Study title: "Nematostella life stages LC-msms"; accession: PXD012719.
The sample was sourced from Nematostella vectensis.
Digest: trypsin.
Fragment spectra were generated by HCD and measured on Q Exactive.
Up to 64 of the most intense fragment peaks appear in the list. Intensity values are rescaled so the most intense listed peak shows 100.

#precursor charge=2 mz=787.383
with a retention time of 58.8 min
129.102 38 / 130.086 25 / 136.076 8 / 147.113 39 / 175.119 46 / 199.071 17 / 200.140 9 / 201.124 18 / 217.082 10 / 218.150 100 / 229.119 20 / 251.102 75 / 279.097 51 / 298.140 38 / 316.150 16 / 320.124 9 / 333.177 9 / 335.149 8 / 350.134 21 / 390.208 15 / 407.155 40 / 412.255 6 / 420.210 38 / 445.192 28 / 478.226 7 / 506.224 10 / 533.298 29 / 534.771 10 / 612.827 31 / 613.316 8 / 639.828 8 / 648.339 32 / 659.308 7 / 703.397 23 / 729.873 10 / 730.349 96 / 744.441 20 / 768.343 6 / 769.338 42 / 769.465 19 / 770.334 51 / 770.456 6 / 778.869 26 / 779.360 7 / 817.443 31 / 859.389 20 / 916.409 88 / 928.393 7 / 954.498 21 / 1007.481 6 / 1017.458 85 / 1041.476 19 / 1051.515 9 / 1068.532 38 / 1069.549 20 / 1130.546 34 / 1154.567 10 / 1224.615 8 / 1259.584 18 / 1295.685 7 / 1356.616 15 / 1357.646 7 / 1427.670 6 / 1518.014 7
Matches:
1. DYAGVNHNGILSDAK: 99%
PTMs: none; Formula: C67H104N20O24; Explained intensity: 53%; Backbone bonds with an ion: 14 of 14; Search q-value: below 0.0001; From protein: Group XV phospholipase A2 (NEMVEDRAFT_v1g192479, A7SQQ2); Position in protein: 385-399; Measured neutral mass: 1572.751 Da; Residues whose order the peaks leave open: none
Matched peaks:
129.10,y1-H2O
130.09,y1-NH3
136.08,imm(Y)
147.11,y1
200.14,y2-H2O
201.12,y2-NH3
218.15,y2
251.10,a2
279.10,b2
316.15,y3-NH3
333.18,y3
350.13,b3
407.16,b4
420.21,y4
478.23,a5
506.22,b5
533.30,y5
534.77,y10(2+)
612.83,y12(2+)
639.83,y13-NH3(2+)
648.34,y13(2+)
703.40,y7
729.87,y14(2+)
778.87,prec-NH3(2+)
817.44,y8
928.39,b9
954.50,y9
1041.48,b10
1051.52,y10-NH3
1068.53,y10
1154.57,b11
1224.62,y12
1295.69,y13
1356.62,b13
1427.67,b14
Further peaks fit a co-eluting peptide: DTVELTGEPNESGAR, 2+, precursor 787.87. Ions: y1 175.12, b2 217.08, y4 390.21, b4 445.19, y7 730.35, y8 859.39, y9 916.41, y10 1017.46, y11 1130.55, y12 1259.58